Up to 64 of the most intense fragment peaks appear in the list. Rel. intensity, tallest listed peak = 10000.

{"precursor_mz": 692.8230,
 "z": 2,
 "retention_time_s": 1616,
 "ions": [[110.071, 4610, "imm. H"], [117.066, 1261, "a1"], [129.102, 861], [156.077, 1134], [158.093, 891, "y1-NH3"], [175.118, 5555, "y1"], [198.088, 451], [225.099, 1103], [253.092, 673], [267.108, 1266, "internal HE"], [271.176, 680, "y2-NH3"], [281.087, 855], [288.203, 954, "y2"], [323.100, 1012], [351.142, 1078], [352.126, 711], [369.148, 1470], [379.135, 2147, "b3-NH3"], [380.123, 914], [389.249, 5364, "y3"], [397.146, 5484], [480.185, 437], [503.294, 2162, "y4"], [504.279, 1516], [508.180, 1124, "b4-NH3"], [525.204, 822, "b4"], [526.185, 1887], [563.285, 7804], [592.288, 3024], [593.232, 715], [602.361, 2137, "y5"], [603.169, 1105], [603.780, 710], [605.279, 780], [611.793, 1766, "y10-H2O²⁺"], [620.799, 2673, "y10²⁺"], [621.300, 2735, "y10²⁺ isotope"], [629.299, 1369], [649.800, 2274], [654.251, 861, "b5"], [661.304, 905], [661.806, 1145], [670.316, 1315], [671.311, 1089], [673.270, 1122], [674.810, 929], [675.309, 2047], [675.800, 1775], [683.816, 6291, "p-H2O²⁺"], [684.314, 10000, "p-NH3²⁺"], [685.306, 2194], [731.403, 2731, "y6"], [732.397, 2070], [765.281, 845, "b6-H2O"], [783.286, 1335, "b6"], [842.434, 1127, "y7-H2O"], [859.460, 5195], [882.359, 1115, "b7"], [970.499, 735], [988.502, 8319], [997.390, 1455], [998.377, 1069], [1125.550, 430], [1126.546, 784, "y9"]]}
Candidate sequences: {"[Carbamidomethyl]-SNHEEEVNTLR": "70%", "SNH[Carbamidomethyl]EEEVNTLR": "20%"}
The fragments leave the site open.
Neutral mass: 1383.631 Da

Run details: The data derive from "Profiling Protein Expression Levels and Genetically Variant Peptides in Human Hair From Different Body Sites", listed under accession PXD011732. The analysed material came from Homo sapiens. Cleavage enzyme: trypsin. Acquisition details: instrument Q Exactive, fragmentation HCD.